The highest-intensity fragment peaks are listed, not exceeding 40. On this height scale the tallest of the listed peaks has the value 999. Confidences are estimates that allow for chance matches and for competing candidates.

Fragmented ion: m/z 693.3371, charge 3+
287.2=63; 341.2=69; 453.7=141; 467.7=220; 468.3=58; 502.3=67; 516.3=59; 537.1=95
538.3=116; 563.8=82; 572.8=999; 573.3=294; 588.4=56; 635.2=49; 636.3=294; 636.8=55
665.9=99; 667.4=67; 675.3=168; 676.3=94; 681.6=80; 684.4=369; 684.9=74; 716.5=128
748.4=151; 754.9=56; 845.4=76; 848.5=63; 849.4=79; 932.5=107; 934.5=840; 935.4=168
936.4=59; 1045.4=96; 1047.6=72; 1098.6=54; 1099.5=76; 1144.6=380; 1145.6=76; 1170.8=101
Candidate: TFDRDLWPDSEDVIELK 99%
Mods: none | Formula: C93H140N22O32 | Theoretical neutral mass: 2077.0004 Da | Precursor mass error: -5.3 ppm | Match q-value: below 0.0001 | Taxon: Prymnesium parvum | Precursor neutral mass: 2076.989 Da | Order taken from the database: T1-D5, S10-E11, D12-V13, I14-K17
Marked peaks: 467.7 is b7²⁺; 502.3 is y4; 516.3 is b8²⁺; 563.8 is y10-H2O²⁺; 572.8 is y10²⁺; 635.2 is b5; 665.9 is y11²⁺; 716.5 is y6; 748.4 is b6; 932.5 is y8; 934.5 is b7; 935.4 is b7 iso1; 1047.6 is y9; 1144.6 is y10; 1145.6 is y10 iso1

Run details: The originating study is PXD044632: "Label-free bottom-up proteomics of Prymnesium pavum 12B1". The sample derives from Prymnesium parvum. Sample conditions: strain: 12B1; material: lyophilized cell pellet; extract: tryptic peptides (urea/SDS lysate). Proteolytic enzyme: trypsin. Fragmentation by CID; spectra measured on Orbitrap Fusion. Low-resolution MS/MS; allow 0.5 m/z on fragment masses.